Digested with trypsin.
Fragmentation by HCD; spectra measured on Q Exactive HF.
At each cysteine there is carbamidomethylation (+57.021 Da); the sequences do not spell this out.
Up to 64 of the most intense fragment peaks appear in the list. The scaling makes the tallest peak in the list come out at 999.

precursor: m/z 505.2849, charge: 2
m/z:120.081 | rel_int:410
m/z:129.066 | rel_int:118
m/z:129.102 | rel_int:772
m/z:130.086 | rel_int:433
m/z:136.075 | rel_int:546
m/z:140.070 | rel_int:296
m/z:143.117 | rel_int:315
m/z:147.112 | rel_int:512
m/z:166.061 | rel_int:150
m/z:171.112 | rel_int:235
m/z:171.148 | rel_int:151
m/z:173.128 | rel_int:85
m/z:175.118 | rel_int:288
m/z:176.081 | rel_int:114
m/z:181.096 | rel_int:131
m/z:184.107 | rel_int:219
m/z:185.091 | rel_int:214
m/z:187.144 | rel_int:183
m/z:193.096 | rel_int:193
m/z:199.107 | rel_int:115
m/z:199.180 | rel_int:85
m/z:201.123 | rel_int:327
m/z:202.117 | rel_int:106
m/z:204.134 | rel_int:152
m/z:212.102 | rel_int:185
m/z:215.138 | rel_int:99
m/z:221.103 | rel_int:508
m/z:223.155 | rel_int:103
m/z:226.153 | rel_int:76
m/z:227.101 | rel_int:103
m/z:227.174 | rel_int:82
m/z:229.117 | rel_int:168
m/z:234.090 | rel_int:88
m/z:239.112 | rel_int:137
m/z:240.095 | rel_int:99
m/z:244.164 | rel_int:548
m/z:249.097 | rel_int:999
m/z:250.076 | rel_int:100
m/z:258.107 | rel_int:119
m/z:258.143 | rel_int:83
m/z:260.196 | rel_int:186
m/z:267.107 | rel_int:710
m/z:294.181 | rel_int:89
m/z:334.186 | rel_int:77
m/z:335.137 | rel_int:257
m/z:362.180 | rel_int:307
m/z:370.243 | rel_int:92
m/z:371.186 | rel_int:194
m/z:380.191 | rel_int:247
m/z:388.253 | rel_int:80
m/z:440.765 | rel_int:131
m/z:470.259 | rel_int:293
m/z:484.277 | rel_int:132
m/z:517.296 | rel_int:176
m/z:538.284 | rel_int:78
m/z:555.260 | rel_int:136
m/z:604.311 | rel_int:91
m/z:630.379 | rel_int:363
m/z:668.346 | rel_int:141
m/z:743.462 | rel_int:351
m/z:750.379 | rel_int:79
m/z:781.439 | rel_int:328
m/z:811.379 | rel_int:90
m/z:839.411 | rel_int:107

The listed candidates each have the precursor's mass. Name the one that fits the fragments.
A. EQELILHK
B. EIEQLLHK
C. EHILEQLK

Candidate C. The b and y ions that match come to 3 for A, 2 for B and 10 for C.

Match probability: 0.99
Marked peaks:
- 147.112: y1
- 260.196: y2
- 388.253: y3
- 517.296: y4
- 630.379: y5
- 743.462: y6
- 440.765: y7^2
- 267.107: b2
- 380.191: b3
- 750.379: b6
- 129.102: y1-H2O
- 130.086: y1-NH3
- 370.243: y3-H2O
- 249.097: b2-H2O
- 362.180: b3-H2O
- 604.311: b5-H2O
- 239.112: a2
- 484.277: internal ILEQ